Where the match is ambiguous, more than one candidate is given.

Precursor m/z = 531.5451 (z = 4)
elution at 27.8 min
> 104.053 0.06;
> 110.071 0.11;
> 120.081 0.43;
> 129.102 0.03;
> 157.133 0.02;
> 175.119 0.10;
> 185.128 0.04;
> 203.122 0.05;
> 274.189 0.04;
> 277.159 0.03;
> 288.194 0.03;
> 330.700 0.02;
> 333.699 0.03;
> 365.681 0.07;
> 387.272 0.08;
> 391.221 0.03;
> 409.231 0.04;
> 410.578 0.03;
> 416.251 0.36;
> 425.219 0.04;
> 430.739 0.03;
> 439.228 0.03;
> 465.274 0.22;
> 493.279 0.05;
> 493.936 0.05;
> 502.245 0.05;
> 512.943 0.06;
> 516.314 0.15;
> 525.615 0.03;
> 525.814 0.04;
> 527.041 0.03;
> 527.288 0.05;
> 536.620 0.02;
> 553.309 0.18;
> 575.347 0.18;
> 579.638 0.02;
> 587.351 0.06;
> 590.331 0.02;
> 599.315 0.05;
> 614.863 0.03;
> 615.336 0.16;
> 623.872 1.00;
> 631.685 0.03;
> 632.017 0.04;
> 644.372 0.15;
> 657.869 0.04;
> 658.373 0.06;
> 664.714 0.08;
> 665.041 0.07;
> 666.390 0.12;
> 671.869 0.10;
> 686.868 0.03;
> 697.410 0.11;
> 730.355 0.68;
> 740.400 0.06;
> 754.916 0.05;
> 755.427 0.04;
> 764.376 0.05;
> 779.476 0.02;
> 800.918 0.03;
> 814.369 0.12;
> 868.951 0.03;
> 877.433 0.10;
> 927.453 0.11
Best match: MVRDLDFPVRIHGAEIVR (confidence 99%)
Mods: none; Elemental formula: C94H155N29O25S; Mass error: +2.0 ppm; Bond coverage: 15 of 17; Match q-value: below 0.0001; Protein match: Pantothenate synthetase (panC, B2UND0); Residues: 163-180; Taxon: Akkermansia muciniphila; Residues the ladder does not order: R3-D4, R10-I11
Peaks accounted for:
> 104.053 0.06 imm. M;
> 110.071 0.11 imm. H;
> 120.081 0.43 imm. F;
> 129.102 0.03 ?;
> 157.133 0.02 ?;
> 175.119 0.10 y1;
> 185.128 0.04 ?;
> 203.122 0.05 a2;
> 274.189 0.04 y2;
> 277.159 0.03 ?;
> 288.194 0.03 ?;
> 330.700 0.02 ?;
> 333.699 0.03 ?;
> 365.681 0.07 b6++;
> 387.272 0.08 y3;
> 391.221 0.03 y7++;
> 409.231 0.04 ?;
> 410.578 0.03 ?;
> 416.251 0.36 y11+++;
> 425.219 0.04 ?;
> 430.739 0.03 ?;
> 439.228 0.03 ?;
> 465.274 0.22 y12+++;
> 493.279 0.05 ?;
> 493.936 0.05 b12+++;
> 502.245 0.05 b4;
> 512.943 0.06 b13+++;
> 516.314 0.15 y4;
> 525.615 0.03 ?;
> 525.814 0.04 y9++;
> 527.041 0.03 precursor-H2O++++;
> 527.288 0.05 precursor-NH3++++;
> 536.620 0.02 b14+++;
> 553.309 0.18 ?;
> 575.347 0.18 y10++;
> 579.638 0.02 b15+++;
> 587.351 0.06 y5;
> 590.331 0.02 ?;
> 599.315 0.05 ?;
> 614.863 0.03 y11-H2O++;
> 615.336 0.16 b5;
> 623.872 1.00 y11++;
> 631.685 0.03 y16+++;
> 632.017 0.04 y16+++ iso1;
> 644.372 0.15 y6;
> 657.869 0.04 ?;
> 658.373 0.06 ?;
> 664.714 0.08 y17+++;
> 665.041 0.07 ?;
> 666.390 0.12 ?;
> 671.869 0.10 b11++;
> 686.868 0.03 ?;
> 697.410 0.11 y12++;
> 730.355 0.68 b6;
> 740.400 0.06 b12++;
> 754.916 0.05 y13++;
> 755.427 0.04 ?;
> 764.376 0.05 ?;
> 779.476 0.02 ?;
> 800.918 0.03 ?;
> 814.369 0.12 ?;
> 868.951 0.03 b15++;
> 877.433 0.10 b7;
> 927.453 0.11 ?

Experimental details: The sample was prepared from Akkermansia muciniphila ATCC BAA-835. Experimental condition: strain: MucT (ATCC BAA-835); material: cells; medium: basal medium; treatment: vehicle control; time: 12 h. Digestion was done with trypsin. MS/MS on Orbitrap Exploris 480, fragmentation by HCD.